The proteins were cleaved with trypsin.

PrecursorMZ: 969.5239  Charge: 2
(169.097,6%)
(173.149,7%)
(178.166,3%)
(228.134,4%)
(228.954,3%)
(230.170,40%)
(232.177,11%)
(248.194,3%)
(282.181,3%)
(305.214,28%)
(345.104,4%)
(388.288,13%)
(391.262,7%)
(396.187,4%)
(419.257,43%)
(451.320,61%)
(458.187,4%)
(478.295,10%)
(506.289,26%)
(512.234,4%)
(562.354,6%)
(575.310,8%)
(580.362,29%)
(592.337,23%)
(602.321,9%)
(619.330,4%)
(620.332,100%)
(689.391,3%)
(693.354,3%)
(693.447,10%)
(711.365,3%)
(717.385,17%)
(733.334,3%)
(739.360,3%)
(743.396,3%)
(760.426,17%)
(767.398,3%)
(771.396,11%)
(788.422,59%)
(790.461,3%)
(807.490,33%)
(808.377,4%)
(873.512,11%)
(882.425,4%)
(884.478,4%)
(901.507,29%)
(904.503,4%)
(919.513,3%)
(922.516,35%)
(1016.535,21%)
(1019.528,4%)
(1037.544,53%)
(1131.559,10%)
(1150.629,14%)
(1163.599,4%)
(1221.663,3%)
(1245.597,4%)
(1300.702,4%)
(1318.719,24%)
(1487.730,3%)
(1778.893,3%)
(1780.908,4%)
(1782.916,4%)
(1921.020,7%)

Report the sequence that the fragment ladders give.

Precursor: m/z 969.5239; charge: 2+; neutral mass: 1937.033 Da.

For the y series, read from the C-terminus and start from water plus a proton (19.018):
y1 451.320: +432.302 = K(+304.21)
y2 580.362: +129.042 = E
y3 693.447: +113.085 = L/I
y4 807.490: +114.043 = N
y5 922.516: +115.026 = D
y6 1037.544: +115.028 = tentatively D
y7 1150.629: +113.085 = L/I
y8 1221.663: +71.034 = A
y9 1318.719: +97.056 = P
Difference between MH+ and the last y ion: 619.32 = possibly E + W, after taking off the terminal +304.21 (order not shown)

Stepping through the b ions from the N-terminus, beginning from a proton (1.007):
b1 419.257: +418.250 = N with the terminal +304.21
b2 506.289: +87.032 = S
b3 620.332: +114.043 = N
b4 717.385: +97.053 = P
b5 788.422: +71.037 = A
b6 901.507: +113.085 = L/I
b7 1016.535: +115.028 = tentatively D
b8 1131.559: +115.024 = D
b9 1245.597: +114.038 = N
b11 1487.730: +242.133 = possibly E + L/I (order not shown)
Last b -> MH+ - H2O (whole peptide): 432.30 = K(+304.21)

Reading, N- to C-terminus: [TMTpro]-NSNPAL(115.028 Da)DNLEK[TMTpro] (unresolved stretches are given as masses). Leu and Ile weigh the same, so both are written L.

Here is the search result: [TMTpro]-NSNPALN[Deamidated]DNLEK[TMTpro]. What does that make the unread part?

- N[Deamidated]: calculated 115.027, observed 115.028
Whole peptide: calculated 1937.035 Da, measured 1937.033.

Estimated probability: 0.99
Fragment assignments: 620.332 is b3, 451.320 is y1, 788.422 is b5, 1037.544 is y6, 419.257 is b1, 922.516 is y5, 807.490 is y4, 901.507 is b6, 580.362 is y2, 305.214 is whole tag, 506.289 is b2, 1318.719 is y9, 592.337 is a3, 1016.535 is b7, 717.385 is b4, 760.426 is a5, 1150.629 is y7, 873.512 is a6, 771.396 is b5-NH3, 478.295 is a2, 693.447 is y3, 1131.559 is b8, 602.321 is b3-H2O, 391.262 is a1, 169.097 is int. PA, 562.354 is y2-H2O, 345.104 is int. N[Deamidated]DN, 884.478 is b6-NH3, 458.187 is int. LN[Deamidated]DN, 512.234 is int. PALN[Deamidated]D, 904.503 is y5-H2O, 1245.597 is b9, 1019.528 is y6-H2O, 1300.702 is y9-H2O, 228.134 is int. NL, 1487.730 is b11, 282.181 is int. PAL, 790.461 is y4-NH3, 689.391 is a4, 1221.663 is y8